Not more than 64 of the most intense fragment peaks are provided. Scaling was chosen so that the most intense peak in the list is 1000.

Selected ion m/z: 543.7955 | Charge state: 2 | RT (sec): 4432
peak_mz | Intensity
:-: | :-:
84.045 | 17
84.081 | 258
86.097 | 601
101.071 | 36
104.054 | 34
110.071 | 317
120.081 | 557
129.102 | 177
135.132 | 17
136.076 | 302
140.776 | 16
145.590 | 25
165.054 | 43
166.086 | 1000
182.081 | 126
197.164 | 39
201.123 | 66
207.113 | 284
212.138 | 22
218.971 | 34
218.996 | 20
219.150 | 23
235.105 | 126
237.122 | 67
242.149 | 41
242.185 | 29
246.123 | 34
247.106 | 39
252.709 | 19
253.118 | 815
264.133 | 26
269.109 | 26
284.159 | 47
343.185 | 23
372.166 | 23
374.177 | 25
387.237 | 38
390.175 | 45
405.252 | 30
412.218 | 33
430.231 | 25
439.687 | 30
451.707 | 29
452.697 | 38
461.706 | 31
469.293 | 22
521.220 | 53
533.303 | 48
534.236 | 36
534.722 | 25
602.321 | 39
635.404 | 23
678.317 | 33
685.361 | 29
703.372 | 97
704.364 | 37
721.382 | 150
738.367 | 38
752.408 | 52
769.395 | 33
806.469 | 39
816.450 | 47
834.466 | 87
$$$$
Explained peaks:
m/z 166.086: y1
m/z 253.118: y2
m/z 405.252: b3
m/z 533.303: b4
m/z 721.382: b6
m/z 834.466: b7
m/z 235.105: y2-H2O
m/z 387.237: b3-H2O
m/z 602.321: b5-H2O
m/z 703.372: b6-H2O
m/z 704.364: b6-NH3
m/z 816.450: b7-H2O
m/z 806.469: a7
m/z 201.123: internal IS
m/z 242.149: internal LQ
m/z 430.231: internal LQST
m/z 84.045: imm(Q-NH3)
m/z 84.081: imm(K-NH3)
m/z 86.097: imm(L/I)
m/z 101.071: imm(Q)
m/z 120.081: imm(F)
m/z 136.076: imm(Y)
Sequence: KYLQSTISF
Probability: 99%
PTMs: none
Molecular formula: C51H79N11O15
Mass error: +0.7 ppm
Share of listed intensity explained: 68%
Bonds covered: 5 of 8
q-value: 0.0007
Source protein: DNA topoisomerase 3-beta-1 (TOP3B, O95985)
Location: 425-433
Taxon: Homo sapiens
Observed mass: 1085.576 Da
Stretches of unproven order: K1-L3, S5-T6

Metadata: The sample was sourced from Homo sapiens. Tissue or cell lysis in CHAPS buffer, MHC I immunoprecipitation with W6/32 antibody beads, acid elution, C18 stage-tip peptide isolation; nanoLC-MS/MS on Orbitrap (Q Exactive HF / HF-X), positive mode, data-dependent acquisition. Sample conditions: extract: MHC class I immunoprecipitated peptides. These are peptides measured without any protease digest.